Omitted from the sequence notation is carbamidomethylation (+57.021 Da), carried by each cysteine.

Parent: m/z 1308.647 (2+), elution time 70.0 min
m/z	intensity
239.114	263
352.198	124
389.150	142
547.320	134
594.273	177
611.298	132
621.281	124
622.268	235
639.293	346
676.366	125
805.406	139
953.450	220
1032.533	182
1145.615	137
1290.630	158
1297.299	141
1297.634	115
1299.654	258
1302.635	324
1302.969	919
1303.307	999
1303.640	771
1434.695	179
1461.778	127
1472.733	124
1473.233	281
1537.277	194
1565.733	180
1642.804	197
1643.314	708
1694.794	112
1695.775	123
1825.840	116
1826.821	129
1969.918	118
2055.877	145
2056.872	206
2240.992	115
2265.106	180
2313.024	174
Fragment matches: 239.11 = b2, 1299.65 = parent-H2O²⁺, 2265.11 = y21, 1461.78 = y14, 352.20 = b3, 1969.92 = y18
Interpretation: HTLPVVCTCSPADVQAAFSTIVSR, weak, 60%
Another precursor seems to contribute: QMELHPDKPPILLVAGKDDMEMCELNLEETGLTR (3+), giving 389.15 = b3, 547.32 = y5, 639.29 = b5, 676.37 = y6, 805.41 = y7, 1032.53 = y9, 1145.62 = y10, 1434.70 = y12, 1565.73 = y13, 2055.88 = y17, 2240.99 = y19

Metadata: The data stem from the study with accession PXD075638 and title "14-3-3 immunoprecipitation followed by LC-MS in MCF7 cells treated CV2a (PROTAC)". Source organism: Homo sapiens. Conditions of this sample: strain: MCF7; material: cells; extract: pan-14-3-3 immunoprecipitation. The protease used was trypsin. Instrument: Orbitrap Exploris 480; fragmentation: HCD.